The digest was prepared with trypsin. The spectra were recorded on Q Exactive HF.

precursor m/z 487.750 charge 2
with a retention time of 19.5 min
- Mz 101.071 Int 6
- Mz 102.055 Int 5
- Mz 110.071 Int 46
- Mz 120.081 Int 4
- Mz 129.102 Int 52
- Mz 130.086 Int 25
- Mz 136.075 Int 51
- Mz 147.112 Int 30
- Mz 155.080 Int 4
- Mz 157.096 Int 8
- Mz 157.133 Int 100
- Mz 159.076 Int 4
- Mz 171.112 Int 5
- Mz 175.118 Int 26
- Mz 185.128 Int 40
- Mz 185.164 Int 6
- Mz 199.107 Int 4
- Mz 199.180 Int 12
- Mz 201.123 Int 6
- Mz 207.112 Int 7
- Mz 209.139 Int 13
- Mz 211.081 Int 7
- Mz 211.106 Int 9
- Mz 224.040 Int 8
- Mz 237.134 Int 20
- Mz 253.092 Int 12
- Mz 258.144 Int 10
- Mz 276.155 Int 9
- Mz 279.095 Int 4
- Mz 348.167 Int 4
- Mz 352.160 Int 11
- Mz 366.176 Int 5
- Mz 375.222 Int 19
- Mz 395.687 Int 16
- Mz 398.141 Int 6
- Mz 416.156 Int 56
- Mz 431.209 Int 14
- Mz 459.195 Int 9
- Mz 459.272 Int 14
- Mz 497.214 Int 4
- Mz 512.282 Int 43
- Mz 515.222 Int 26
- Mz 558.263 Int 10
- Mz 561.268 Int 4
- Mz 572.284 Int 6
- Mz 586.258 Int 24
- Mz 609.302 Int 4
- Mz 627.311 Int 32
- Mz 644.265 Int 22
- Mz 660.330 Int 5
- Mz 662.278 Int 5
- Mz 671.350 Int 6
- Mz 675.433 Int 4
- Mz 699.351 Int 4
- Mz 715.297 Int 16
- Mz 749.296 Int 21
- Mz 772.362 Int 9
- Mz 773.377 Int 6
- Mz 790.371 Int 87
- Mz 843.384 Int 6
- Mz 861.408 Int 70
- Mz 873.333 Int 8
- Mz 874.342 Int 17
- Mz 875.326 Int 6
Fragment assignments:
y1: 147.112
y2: 276.155
y3: 375.222
y4: 512.282
y5: 627.311
y6: 790.371
y6++: 395.687
y7: 861.408
y7++: 431.209
b2: 185.128
b6: 699.351
y1-H2O: 129.102
y1-NH3: 130.086
y2-H2O: 258.144
y5-H2O: 609.302
y6-H2O: 772.362
a2: 157.133
a6: 671.350
int. HV-CO: 209.139
int. HV: 237.134
int. DH: 253.092
int. YD: 279.095
int. HVE-H2O: 348.167
int. DHV: 352.160
int. HVE: 366.176
int. YDH: 416.156
int. YDHV: 515.222
E immonium: 102.055
H immonium: 110.071
Y immonium: 136.075
Putative peptide: LAYDHVEK (99%)
Modified residues: none | Elemental formula: C44H67N11O14 | Monoisotopic mass: 973.4869 Da | Explained intensity: 72%